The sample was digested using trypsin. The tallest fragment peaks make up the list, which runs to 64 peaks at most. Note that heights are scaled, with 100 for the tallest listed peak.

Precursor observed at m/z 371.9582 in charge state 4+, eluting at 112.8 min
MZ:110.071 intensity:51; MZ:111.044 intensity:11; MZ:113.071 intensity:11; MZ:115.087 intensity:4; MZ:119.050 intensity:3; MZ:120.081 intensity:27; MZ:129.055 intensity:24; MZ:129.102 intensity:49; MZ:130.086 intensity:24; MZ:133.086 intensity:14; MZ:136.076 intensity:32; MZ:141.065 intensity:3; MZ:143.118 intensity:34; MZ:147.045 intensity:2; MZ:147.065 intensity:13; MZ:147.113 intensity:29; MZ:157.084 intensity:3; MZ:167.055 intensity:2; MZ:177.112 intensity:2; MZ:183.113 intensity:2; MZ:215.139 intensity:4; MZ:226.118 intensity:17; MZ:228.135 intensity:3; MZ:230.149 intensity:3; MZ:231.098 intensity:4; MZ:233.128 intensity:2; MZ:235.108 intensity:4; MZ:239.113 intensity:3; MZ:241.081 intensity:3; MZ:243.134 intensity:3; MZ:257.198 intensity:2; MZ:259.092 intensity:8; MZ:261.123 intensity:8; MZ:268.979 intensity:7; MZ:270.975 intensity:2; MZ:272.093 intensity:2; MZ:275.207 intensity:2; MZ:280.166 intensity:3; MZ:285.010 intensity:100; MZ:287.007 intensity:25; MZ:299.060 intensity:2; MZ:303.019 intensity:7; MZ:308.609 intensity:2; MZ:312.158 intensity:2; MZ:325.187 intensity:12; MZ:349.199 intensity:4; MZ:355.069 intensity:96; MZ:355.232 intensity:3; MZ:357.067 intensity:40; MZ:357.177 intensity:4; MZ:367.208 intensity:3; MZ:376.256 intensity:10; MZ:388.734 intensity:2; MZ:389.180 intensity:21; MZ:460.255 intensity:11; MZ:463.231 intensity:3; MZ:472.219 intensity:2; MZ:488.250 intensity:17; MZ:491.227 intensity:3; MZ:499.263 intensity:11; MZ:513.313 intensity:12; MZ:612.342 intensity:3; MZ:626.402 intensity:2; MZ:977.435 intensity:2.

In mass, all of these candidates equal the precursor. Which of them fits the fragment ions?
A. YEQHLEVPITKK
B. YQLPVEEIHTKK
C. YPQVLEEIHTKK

Selected: C, YPQVLEEIHTKK. Matched fragment ions of the b and y series: 3 for A, 5 for B and 8 for C.

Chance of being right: 99%
Assignments: 110.07: imm. H, 129.10: y1-H2O, 136.08: imm. Y, 147.11: y1, 130.09: y1-NH3, 389.18: b3, 488.25: b4, 325.19: int(PQV), 513.31: y4, 460.26: a4, 376.26: y3, 261.12: b2, 349.20: int(HTK-H2O), 367.21: int(HTK), 275.21: y2, 626.40: y5, 257.20: y2-H2O, 233.13: a2